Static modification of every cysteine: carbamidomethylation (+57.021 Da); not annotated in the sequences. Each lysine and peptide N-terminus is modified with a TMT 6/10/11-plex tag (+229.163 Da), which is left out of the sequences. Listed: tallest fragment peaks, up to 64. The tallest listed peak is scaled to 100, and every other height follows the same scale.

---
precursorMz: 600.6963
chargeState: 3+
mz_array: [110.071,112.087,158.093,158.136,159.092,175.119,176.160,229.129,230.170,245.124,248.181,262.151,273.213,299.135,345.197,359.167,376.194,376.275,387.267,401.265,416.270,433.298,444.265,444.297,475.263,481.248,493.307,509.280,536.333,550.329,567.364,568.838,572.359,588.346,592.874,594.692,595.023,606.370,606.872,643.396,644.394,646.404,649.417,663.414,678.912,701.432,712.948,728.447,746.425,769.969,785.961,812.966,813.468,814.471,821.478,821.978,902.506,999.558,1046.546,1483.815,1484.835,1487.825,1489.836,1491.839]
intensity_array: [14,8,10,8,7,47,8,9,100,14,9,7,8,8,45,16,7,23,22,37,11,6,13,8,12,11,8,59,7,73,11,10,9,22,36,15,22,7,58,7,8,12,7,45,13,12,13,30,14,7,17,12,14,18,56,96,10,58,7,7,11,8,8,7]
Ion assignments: 175.119 = y1 +R | 262.151 = y2 +S | 376.194 = y3 +N | 475.263 = y4 +V | 588.346 = y5 +L | 701.432 = y6 +I | 902.506 = y8 +SN | 999.558 = y9 +P | 678.912 = y10 2+ +K | 728.447 = y11 2+ +V | 345.197 = b1 +D | 444.265 = b2 +V | 401.265 = b3 2+ +K | 493.307 = b5 2+ +PS | 550.329 = b6 2+ +N | 606.872 = b7 2+ +I | 663.414 = b8 2+ +L | 712.948 = b9 2+ +V | 769.969 = b10 2+ +N | 158.093 = y1-NH3 | 245.124 = y2-NH3 | 359.167 = y3-NH3 | 229.129 = y4-H2O 2+ | 416.270 = a2 | 594.692 = precursor-H2O 3+ | 595.023 = precursor-NH3 3+ | 299.135 = int PSN | 112.087 = imm R-NH3 | 230.170 = cleaved tag
Call: DVKPSNILVNSR
Certainty: very high
Other candidates: n/a
Error: -0.0 ppm; Backbone bonds with an ion: 11 of 11; Measured neutral mass: 1799.067 Da; Order taken from the database: none

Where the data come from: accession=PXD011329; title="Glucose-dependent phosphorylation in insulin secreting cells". organism=Rattus norvegicus. Sample conditions: strain: INS-1E; material: cell lysate; medium: Krebs-Ringer bicarbonate HEPES buffer; multiplexed conditions: high glucose 16.7 mM and low glucose 2.5 mM at 5, 30 and 60 min. Digestion: trypsin. Tandem mass spectra were obtained on LTQ Orbitrap Elite.